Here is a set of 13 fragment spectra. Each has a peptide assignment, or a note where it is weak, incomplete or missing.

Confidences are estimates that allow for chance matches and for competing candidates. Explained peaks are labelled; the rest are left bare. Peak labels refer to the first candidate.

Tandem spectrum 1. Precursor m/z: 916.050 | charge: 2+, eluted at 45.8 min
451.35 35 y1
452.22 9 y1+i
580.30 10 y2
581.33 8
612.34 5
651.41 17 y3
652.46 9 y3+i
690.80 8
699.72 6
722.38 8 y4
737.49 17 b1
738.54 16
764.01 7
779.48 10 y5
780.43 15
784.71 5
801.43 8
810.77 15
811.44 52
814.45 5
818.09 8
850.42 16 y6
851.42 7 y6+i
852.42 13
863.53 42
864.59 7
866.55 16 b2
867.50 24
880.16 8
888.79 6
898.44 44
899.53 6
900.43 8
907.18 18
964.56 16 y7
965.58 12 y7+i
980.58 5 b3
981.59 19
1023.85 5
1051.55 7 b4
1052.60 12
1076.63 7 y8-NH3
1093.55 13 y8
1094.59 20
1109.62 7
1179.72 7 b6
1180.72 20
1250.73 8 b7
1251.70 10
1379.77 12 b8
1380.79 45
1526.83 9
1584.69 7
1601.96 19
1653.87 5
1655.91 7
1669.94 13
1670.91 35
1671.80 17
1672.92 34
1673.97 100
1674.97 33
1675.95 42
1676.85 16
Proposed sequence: [TMTpro]-K[TMTpro]ENAGAAEK[TMTpro] at M+1 (very high, 98%)
Residues whose order the peaks leave open: none

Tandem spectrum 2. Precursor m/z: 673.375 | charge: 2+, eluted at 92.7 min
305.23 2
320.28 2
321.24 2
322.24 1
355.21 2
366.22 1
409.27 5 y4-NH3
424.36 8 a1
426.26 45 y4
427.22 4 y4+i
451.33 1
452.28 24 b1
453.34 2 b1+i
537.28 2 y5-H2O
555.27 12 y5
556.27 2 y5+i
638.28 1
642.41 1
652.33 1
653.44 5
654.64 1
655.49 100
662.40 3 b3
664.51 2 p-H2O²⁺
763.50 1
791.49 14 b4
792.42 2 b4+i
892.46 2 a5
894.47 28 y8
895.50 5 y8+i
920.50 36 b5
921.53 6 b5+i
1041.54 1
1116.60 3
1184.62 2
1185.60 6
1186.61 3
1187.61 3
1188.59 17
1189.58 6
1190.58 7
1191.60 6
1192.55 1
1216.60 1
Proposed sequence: [TMTpro]-FPLEEPGPR (very high, 98%)
Taxon: Homo sapiens; Residues whose order the peaks leave open: P2-L3, P6-R9

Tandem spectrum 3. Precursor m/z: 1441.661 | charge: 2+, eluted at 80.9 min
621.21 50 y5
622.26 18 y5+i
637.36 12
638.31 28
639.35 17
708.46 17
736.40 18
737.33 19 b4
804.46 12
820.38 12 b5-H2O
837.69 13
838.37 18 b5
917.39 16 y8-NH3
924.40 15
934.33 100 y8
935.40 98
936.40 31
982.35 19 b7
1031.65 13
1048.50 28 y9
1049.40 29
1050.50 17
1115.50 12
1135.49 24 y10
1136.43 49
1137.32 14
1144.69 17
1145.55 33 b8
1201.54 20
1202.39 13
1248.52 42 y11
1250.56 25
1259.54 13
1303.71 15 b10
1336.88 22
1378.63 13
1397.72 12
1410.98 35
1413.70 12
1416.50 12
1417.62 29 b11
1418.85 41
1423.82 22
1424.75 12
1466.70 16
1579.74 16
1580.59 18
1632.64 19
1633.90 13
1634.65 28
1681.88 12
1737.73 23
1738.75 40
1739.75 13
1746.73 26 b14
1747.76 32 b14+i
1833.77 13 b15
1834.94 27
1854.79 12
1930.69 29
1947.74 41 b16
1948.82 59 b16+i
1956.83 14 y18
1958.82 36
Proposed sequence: [TMTpro]-GPN[Deamidated]YTSGYGTNSELSNPSETESER at M+1 (moderate, 80%); [TMTpro]-GPNYTSGYGTN[Deamidated]SELSNPSETESER at M+1 (very low, 10%)
Taxon: Homo sapiens

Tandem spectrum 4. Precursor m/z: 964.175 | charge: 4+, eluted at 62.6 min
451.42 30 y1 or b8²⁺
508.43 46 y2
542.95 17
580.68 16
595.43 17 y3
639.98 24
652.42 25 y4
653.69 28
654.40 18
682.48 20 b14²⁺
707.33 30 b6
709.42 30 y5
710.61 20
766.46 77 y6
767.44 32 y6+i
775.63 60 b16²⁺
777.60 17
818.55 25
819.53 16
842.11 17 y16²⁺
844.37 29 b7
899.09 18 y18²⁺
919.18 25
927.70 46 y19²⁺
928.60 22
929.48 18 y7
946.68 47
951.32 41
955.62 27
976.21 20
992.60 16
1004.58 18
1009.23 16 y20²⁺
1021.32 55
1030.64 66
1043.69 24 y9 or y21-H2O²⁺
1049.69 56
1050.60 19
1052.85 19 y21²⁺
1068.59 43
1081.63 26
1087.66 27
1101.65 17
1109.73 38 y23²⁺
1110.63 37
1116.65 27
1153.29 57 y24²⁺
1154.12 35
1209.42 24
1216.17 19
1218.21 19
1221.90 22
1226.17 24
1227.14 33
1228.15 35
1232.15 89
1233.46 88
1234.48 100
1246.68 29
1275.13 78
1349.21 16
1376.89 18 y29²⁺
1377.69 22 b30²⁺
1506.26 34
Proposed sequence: [TMTpro]-GGSGGSHGGGSGFGGESGGSYGGGEEASGSGGGYGGGSGK[TMTpro], carrying a sodium ion in place of a proton (+21.982 Da) at an undetermined site (high, 90%)
Taxon: Homo sapiens

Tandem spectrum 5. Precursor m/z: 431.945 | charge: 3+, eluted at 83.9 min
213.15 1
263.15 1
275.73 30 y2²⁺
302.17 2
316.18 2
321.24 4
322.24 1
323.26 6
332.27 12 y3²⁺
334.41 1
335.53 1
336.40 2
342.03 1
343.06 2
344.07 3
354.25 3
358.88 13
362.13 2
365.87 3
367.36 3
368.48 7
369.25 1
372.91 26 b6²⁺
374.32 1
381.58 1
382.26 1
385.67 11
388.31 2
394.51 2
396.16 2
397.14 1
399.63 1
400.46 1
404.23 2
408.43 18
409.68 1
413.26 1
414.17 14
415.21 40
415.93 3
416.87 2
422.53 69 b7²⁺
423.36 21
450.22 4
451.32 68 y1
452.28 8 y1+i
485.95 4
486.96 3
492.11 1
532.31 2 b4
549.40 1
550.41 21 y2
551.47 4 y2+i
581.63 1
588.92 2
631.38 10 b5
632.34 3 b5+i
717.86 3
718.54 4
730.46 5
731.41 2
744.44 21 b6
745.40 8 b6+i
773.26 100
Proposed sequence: LRDFVLVK[TMTpro] (high, 95%)
Taxon: Homo sapiens; Residues whose order the peaks leave open: L1-F4

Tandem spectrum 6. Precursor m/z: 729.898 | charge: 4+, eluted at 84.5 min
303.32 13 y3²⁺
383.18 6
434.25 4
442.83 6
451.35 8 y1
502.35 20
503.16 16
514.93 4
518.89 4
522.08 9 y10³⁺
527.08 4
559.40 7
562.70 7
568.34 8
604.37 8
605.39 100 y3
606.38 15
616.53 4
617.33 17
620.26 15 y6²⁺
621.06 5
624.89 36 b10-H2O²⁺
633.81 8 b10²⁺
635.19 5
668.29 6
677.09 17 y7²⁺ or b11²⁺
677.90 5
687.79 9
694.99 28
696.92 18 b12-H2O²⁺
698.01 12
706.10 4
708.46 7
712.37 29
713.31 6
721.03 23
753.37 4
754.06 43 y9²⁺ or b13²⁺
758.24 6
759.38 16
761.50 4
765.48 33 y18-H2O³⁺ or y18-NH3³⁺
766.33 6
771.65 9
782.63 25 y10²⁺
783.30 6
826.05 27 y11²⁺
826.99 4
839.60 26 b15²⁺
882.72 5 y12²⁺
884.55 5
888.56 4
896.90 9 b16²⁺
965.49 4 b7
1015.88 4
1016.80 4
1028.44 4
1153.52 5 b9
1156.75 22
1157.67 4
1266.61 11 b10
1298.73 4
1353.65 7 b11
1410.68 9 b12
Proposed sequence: [TMTpro]-EGN[Deamidated]GTSNSTLSGPGLDSK[TMTpro]PGK[TMTpro] (high, 95%)
Taxon: Homo sapiens; Residues whose order the peaks leave open: E1-N7, S8-T9, P13-L15, S17-K18, P19-G20

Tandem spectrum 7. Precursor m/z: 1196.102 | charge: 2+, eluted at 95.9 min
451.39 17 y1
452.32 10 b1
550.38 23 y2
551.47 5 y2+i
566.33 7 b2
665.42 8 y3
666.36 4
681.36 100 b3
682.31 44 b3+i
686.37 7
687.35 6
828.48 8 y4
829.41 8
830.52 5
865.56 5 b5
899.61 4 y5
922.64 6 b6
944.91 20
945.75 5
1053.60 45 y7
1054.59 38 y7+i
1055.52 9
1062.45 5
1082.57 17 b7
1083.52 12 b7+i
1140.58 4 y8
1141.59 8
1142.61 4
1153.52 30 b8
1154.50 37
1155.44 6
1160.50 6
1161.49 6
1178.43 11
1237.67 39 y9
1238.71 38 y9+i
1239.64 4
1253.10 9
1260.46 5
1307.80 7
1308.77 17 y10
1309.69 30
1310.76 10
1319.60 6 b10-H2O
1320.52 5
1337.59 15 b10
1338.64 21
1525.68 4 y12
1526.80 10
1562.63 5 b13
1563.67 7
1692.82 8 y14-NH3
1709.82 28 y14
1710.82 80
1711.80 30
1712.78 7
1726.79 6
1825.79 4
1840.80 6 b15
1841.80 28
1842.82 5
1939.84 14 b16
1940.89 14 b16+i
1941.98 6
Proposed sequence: [TMTpro]-FNDPSGC[Carbamidomethyl]APSPGAYDVK[TMTpro] at M+1 (very high, 99%)
Taxon: Homo sapiens; Residues whose order the peaks leave open: P4-S5, P11-G12

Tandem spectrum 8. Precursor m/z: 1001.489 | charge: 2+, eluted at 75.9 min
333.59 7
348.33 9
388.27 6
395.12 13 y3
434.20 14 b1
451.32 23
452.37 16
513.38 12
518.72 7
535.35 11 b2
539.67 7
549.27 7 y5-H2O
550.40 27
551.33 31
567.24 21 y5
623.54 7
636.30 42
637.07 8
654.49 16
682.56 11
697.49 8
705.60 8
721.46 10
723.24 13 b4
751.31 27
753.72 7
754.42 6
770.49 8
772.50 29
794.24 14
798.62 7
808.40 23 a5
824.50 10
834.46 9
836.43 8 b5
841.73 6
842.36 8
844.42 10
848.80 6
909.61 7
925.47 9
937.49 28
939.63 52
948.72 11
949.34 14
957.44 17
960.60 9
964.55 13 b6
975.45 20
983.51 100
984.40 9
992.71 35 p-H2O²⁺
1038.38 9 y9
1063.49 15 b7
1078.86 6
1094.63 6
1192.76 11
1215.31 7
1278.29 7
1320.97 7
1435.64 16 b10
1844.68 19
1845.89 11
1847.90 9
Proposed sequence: [TMTpro]-ETSTLQVEQN[Deamidated]GDYGR (very high, 99%)
Taxon: Homo sapiens; Residues whose order the peaks leave open: S3-T4, E8-N10, G11-D12, Y13-R15

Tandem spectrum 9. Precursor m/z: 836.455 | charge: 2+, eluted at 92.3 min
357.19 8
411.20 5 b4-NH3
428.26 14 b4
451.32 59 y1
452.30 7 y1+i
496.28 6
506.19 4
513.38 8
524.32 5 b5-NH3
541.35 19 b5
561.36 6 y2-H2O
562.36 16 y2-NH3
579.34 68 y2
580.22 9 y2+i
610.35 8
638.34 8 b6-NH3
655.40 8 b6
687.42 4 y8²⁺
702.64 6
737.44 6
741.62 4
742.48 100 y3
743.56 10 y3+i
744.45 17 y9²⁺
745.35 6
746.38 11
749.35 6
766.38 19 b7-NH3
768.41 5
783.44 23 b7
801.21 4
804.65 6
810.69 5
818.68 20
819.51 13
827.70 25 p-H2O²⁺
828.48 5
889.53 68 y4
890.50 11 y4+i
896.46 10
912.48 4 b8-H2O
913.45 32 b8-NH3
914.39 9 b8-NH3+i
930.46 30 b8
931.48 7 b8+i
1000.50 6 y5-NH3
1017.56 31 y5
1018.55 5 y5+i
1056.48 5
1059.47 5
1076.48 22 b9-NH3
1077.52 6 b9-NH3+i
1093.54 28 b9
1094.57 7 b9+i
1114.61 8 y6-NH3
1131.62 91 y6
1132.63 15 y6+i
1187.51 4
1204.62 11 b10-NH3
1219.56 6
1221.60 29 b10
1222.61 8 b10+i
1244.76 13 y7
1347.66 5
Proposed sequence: ALNEINQFYQK[TMTpro] (very high, 99%)
Taxon: Bos taurus; Residues whose order the peaks leave open: A1-L2

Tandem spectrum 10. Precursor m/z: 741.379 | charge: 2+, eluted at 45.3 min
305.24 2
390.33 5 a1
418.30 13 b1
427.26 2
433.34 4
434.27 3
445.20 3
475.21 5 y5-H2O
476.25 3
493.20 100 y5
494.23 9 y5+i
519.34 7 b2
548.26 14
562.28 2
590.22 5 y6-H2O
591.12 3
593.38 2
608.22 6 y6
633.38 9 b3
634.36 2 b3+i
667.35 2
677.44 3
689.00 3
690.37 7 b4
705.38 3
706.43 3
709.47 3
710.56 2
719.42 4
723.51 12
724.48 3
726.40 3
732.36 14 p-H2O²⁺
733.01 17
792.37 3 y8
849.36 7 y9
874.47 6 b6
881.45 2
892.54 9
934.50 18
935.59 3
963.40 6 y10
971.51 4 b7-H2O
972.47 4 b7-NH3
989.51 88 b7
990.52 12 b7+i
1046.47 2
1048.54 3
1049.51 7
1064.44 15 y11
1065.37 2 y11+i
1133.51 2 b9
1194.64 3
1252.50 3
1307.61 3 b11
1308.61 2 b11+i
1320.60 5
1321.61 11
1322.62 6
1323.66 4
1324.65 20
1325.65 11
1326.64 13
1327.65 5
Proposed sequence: [TMTpro]-LTNGPSN[Deamidated]GSSSR (very high, 99%)
Taxon: Homo sapiens; Residues whose order the peaks leave open: P5-S6, G8-S9

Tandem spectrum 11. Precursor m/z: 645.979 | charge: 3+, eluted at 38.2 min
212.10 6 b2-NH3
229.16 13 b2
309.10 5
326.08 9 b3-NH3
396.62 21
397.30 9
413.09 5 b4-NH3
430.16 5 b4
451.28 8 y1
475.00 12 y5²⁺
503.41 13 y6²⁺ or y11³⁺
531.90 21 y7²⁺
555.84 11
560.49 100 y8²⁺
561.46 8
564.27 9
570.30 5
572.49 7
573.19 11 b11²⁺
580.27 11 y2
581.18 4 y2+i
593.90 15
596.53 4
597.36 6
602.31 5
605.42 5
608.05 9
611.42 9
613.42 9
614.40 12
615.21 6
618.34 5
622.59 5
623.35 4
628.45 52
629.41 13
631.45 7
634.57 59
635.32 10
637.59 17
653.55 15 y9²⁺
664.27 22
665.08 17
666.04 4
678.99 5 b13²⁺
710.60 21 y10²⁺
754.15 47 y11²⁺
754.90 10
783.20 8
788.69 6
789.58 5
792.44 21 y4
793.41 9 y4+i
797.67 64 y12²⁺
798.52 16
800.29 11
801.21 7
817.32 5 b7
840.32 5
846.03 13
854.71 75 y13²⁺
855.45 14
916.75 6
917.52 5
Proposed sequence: NNNSSNWGGGRPDEK[TMTpro] (very high, 99%)
Taxon: Homo sapiens; Residues whose order the peaks leave open: P12-D13

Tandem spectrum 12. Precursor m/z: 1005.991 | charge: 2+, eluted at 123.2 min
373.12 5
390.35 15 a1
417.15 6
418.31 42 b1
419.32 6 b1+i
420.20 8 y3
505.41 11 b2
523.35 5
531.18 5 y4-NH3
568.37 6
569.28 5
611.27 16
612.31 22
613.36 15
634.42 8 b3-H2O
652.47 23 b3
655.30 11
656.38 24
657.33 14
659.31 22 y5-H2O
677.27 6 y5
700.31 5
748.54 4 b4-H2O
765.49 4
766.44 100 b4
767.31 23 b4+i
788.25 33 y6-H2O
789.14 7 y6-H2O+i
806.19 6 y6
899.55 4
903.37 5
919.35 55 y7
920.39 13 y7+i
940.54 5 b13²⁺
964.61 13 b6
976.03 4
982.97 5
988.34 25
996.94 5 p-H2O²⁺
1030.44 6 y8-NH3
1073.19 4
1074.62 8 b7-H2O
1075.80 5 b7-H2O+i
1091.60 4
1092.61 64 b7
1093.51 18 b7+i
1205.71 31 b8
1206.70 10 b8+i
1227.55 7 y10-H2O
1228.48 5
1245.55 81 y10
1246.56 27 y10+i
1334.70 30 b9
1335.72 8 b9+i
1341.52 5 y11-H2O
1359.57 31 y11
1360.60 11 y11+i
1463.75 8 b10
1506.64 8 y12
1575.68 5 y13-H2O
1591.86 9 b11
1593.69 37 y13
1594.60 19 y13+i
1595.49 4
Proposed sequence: [TMTpro]-LSFNPTQLEEQC[Trioxidation]HI (high, 85%)
Taxon: Bos taurus; Residues whose order the peaks leave open: P5-T6, C12-H13

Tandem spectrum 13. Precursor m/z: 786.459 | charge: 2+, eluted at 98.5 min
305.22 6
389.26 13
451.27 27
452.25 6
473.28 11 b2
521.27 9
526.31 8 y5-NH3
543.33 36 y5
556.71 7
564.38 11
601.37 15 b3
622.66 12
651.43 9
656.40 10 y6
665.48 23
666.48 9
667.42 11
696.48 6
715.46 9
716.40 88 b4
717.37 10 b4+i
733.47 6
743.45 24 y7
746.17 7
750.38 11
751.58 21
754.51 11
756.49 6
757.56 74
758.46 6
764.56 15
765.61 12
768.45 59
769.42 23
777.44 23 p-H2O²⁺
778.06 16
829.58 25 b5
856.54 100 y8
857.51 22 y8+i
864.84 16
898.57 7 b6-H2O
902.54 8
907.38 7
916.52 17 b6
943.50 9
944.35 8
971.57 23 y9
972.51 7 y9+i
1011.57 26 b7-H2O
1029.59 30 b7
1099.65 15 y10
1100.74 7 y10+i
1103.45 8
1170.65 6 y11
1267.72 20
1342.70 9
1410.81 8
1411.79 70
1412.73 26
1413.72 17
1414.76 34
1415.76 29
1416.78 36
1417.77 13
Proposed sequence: [TMTpro]-PAQDISLPLSAR (very high, 99%)
Taxon: Homo sapiens; Residues whose order the peaks leave open: P8-R12

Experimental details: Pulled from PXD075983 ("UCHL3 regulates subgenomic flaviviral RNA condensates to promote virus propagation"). The sample is from Homo sapiens. Recorded for this sample: strain: HEK293; material: streptavidin pulldown of cell lysate; extract: biotinylated proteins (BASU proximity labelling, streptavidin enrichment); mixed conditions: ZIKV sfRNA-BoxB or control RNA motif, Zika virus or mock infection. Cleavage enzyme: trypsin. Acquired on Q Exactive HF with CID. Fragment tolerance: 0.5 m/z.